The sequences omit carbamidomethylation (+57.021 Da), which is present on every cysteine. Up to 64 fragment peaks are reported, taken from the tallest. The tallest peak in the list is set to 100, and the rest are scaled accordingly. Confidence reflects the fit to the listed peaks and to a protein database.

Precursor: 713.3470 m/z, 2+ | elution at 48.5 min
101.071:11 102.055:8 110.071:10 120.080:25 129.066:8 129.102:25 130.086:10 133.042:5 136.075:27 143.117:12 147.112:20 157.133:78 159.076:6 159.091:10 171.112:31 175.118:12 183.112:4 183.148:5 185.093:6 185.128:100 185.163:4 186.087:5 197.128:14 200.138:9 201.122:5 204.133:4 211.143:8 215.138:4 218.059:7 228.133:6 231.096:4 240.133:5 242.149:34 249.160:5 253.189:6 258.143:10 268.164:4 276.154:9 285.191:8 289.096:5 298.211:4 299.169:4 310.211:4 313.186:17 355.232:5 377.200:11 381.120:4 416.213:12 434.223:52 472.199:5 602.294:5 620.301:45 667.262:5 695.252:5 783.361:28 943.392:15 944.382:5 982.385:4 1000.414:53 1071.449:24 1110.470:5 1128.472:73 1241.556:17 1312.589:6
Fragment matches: 147.112 y1 +K, 276.154 y2 +E, 377.200 y3 +T, 434.223 y4 +G, 620.301 y5 +W, 783.361 y6 +Y, 943.392 y7 +C, 472.199 y7++, 1000.414 y8 +G, 1071.449 y9 +A, 1128.472 y10 +G, 1241.556 y11 +L, 1312.589 y12 +A, 185.128 b2 +LA, 298.211 b3 +L, 355.232 b4 +G, 129.102 y1-H2O, 130.086 y1-NH3, 258.143 y2-H2O, 416.213 y4-H2O, 602.294 y5-H2O, 1110.470 y10-H2O, 157.133 a2, 101.071 internal GA-CO, 129.066 internal GA, 143.117 internal LG-CO, 159.076 internal GT, 171.112 internal LG, 186.087 internal GAG, 218.059 internal GC, 231.096 internal TE, 242.149 internal ALG, 289.096 internal AGC, 299.169 internal LGAG, 313.186 internal ALGA, 381.120 internal GCY, 102.055 E immonium, 133.042 C(cam) immonium, 136.075 Y immonium, 159.091 W immonium
Peptide: LALGAGCYWGTEK
Confidence: high
Close rivals: none found
Mods: only the fixed ones
Precursor mass error: +2.5 ppm
Share of listed intensity explained: 83%
From protein: peptide-methionine (S)-S-oxide reductase (PHATRDRAFT_17362, B7FP23)
Position in protein: 8-20
Taxon: Phaeodactylum tricornutum
Neutral mass: 1424.679 Da

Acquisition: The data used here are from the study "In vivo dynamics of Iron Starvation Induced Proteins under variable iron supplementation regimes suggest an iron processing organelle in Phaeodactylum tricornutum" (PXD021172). The sample comes from Phaeodactylum tricornutum. Experimental condition: material: cells. Proteins were subjected to digestion with trypsin. The mass spectrometer was Q Exactive Plus.